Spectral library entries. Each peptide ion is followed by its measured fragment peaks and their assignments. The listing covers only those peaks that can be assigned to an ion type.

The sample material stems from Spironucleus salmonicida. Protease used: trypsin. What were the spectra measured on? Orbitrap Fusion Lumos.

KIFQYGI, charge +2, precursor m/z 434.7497
120.080 | 9729 [Imm-F]
132.101 | 2601 [y1]
136.075 | 9999 [Imm-Y]
189.122 | 4181 [y2]
242.185 | 710 [b2]
352.185 | 764 [y3]
361.258 | 551 [a3]
371.243 | 1377 [b3-H2O]
389.217 | 539 [IFQ internal]
389.253 | 1916 [b3]
439.196 | 737 [FQY internal]
496.217 | 1375 [FQYG internal]
500.285 | 3092 [b4-NH3]
517.311 | 4029 [b4]
652.375 | 588 [a5]
680.374 | 1301 [b5]
709.398 | 643 [a6]
737.396 | 1469 [b6]
Confidence: 98%

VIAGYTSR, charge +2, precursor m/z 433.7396
136.075 | 390 [Imm-Y]
158.092 | 146 [y1-NH3]
175.118 | 455 [y1]
185.164 | 3327 [a2]
213.159 | 977 [b2]
245.123 | 152 [y2-NH3]
262.150 | 144 [y2]
346.171 | 291 [y3-NH3]
363.198 | 309 [y3]
526.261 | 266 [y4]
583.281 | 1808 [y5]
636.308 | 247 [y6-H2O]
637.291 | 332 [y6-NH3]
654.318 | 9999 [y6]
767.402 | 619 [y7]
Confidence: 99%